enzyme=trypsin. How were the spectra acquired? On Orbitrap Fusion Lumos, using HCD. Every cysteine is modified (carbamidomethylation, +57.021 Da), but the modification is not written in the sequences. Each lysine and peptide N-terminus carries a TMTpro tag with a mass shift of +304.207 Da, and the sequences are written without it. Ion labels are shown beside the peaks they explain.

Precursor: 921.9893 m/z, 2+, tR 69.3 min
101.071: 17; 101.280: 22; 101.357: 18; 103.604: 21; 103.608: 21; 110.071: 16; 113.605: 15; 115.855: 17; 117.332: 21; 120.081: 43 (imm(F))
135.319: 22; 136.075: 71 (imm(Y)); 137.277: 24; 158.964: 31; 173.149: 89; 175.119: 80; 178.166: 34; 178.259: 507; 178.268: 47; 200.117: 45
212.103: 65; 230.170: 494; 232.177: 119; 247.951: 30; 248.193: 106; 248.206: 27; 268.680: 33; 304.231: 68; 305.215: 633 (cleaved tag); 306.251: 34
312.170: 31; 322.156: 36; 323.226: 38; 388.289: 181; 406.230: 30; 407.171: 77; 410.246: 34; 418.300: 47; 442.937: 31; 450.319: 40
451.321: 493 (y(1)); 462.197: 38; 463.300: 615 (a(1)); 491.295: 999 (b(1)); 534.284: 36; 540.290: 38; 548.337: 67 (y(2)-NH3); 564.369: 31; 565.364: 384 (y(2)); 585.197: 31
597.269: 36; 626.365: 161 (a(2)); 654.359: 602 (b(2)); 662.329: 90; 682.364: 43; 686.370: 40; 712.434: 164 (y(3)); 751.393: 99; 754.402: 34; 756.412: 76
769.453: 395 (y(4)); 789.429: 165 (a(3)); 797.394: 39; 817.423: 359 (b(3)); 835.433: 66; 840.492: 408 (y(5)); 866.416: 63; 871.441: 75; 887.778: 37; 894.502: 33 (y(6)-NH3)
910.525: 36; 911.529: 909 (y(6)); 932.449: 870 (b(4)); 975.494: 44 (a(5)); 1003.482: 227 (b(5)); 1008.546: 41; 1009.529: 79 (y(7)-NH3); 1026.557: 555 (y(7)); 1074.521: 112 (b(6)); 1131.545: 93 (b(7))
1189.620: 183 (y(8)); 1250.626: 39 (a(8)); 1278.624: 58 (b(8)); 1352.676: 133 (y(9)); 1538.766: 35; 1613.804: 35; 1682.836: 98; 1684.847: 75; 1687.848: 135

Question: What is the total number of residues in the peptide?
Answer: 10 amino acid residues.

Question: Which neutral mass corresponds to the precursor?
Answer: It comes to 1841.964 Da, via (m/z − 1.00728) × 2.

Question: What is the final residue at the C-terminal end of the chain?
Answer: K, that is, lysine.

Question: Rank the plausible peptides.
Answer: WYYN[+0.9840]AAGFNK (confidence 0.99)